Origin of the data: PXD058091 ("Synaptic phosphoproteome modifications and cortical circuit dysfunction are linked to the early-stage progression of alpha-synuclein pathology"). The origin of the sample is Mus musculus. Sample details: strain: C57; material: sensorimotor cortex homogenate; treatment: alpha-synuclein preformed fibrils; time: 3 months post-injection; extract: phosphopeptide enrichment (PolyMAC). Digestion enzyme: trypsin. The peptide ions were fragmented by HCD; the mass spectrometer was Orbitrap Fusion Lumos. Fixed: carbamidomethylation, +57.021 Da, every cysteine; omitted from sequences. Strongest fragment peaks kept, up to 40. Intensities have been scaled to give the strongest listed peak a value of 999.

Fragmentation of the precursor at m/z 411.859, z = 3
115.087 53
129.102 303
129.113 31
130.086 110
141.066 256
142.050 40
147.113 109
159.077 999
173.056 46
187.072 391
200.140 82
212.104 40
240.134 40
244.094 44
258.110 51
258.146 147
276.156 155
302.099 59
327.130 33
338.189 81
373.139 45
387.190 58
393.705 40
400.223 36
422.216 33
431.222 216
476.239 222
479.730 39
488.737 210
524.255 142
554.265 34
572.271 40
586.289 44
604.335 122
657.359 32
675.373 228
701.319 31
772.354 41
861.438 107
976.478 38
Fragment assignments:
147.11  y1
276.16  y2
476.24  y4
604.34  y5
675.37  y6
338.19  y6^2
861.44  y8
431.22  y8^2
488.74  y9^2
524.26  y10^2
187.07  b2
258.11  b3
373.14  b4
129.10  y1-H2O
130.09  y1-NH3
258.15  y2-H2O
387.19  y3-H2O
657.36  y6-H2O
393.71  y7-H2O^2
422.22  y8-H2O^2
479.73  y9-H2O^2
159.08  a2
173.06  internal DG
200.14  internal AK
244.09  internal ADG
302.10  internal DGE
400.22  internal EAKA
Peptide call: DAADGEAKAEEK
Confidence: firm, 99%
Formula: C49H80N14O23
Calculated mass: 1232.5521 Da
Explained intensity: 85%
Backbone bonds with an ion: 8 of 11
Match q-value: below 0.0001
Protein: Brain acid soluble protein 1 (Basp1, Q91XV3)
Location: 61-72
Observed mass: 1232.555 Da
Residues whose order the peaks leave open: D1-A2, G5-E6, A9-E10